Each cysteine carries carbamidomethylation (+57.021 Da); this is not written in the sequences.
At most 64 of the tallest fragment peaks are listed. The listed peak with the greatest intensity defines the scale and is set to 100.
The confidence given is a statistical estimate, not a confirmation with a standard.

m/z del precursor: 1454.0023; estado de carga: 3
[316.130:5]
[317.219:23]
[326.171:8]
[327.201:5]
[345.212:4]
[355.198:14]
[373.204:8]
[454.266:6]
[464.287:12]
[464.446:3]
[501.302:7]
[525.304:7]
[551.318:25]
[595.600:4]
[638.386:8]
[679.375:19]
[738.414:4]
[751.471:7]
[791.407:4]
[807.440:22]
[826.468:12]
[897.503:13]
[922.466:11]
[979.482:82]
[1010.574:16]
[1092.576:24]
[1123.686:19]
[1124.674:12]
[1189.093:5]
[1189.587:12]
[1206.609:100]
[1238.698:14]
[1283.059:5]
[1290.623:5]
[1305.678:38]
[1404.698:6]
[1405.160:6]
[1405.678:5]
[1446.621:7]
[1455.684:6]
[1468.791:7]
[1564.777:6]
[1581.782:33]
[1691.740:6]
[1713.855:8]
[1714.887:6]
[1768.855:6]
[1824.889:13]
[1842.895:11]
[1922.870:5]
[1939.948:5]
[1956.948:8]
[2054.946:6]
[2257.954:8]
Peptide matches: {"TASIKPEVALLDTQDMENM(+15.99)SDDDGWEFVNLGDQQSFGIK": 0.80, "TASIKPEVALLDTQDM(+15.99)ENMSDDDGWEFVNLGDQQSFGIK": 0.20}
Protein match: Importin-5 (IPO5, O00410)
Location: 633-671
Precursor neutral mass: 4358.985 Da
Fragment matches (top candidate):
| m/z | ion |
|---|---|
| 317.219 | y3 |
| 464.287 | y4 |
| 551.318 | y5 |
| 679.375 | y6 |
| 807.440 | y7 |
| 922.466 | y8 |
| 979.482 | y9 |
| 1092.576 | y10 |
| 1206.609 | y11 |
| 1305.678 | y12 |
| 1581.782 | y14 |
| 791.407 | y14^2 |
| 1824.889 | y16 |
| 1939.948 | y17 |
| 2054.946 | y18 |
| 373.204 | b4 |
| 501.302 | b5 |
| 826.468 | b8 |
| 897.503 | b9 |
| 1010.574 | b10 |
| 1123.686 | b11 |
| 1238.698 | b12 |
| 1713.855 | b16 |
| 1842.895 | b17 |
| 1956.948 | b18 |
| 1189.587 | y11-17 |
| 1922.870 | y17-17 |
| 355.198 | b4-18 |
| 345.212 | a4 |
| 316.130 | internal-WE |
| 326.171 | internal-PEV |
| 327.201 | internal-VNL |
| 454.266 | internal-KPEV |
| 1124.674 | b11+i |
| 1714.887 | b16+i |

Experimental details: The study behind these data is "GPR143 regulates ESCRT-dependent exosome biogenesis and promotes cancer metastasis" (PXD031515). organism=Homo sapiens. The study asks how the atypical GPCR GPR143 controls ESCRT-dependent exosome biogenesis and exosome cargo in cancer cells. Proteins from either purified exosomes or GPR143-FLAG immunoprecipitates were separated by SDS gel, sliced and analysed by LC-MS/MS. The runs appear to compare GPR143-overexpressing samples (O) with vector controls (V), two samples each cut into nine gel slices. The mass spectrometer was Q Exactive.